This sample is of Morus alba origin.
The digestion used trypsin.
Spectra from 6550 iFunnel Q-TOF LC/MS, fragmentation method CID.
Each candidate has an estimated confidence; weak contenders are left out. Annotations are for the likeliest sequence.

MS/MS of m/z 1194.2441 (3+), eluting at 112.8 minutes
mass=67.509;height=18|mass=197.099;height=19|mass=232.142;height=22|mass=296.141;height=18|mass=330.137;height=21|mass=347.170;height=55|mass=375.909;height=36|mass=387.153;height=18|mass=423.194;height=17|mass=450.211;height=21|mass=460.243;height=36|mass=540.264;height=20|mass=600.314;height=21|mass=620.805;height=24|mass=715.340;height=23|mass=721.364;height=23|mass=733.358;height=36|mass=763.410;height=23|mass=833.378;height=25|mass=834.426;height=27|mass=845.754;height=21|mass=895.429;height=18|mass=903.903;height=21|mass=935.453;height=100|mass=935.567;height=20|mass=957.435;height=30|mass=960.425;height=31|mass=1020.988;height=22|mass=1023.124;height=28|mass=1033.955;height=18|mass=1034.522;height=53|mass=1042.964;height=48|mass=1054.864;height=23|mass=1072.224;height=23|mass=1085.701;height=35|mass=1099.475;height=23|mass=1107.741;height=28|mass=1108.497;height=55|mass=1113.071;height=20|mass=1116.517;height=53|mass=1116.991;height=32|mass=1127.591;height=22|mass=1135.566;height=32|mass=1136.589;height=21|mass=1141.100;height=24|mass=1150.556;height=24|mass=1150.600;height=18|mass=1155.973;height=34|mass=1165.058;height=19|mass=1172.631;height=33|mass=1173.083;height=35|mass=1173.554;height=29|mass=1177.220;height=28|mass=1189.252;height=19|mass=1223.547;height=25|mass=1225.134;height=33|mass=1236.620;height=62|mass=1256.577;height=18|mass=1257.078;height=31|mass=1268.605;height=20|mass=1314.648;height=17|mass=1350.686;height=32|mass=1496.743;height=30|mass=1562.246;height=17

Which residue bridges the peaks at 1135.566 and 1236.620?
Observed 101.054, residue mass 101.048, matched to threonine (T).

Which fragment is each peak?
y8+ at 935.453 | y11+ at 1236.620 | y3+ at 347.170 | y9+ at 1034.522 | b22++ at 1116.517 | b21++ at 1042.964 | y4+ at 460.243 | y6+ at 733.358 | y10+ at 1135.566 | b20-H2O++ at 960.425 | y7+ at 834.426 | b17++ at 833.378 | b12+ at 1150.556 | y6-H2O+ at 715.340 | b8+ at 763.410 | y2+ at 232.142 | b5+ at 450.211 | y3-NH3+ at 330.137 | b11++ at 540.264 | b4++ at 197.099 | b3+ at 296.141 | b21-H2O++ at 1033.955 | b26-H2O++ at 1314.648

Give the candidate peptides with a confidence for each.
HTGPGLLSMANAGQDTNGSQFFITTVTTSWLDGR
Match confidence: very strong, 99%

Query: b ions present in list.
b3, b4, b5, b8, b11, b12, b17, b21 and b22.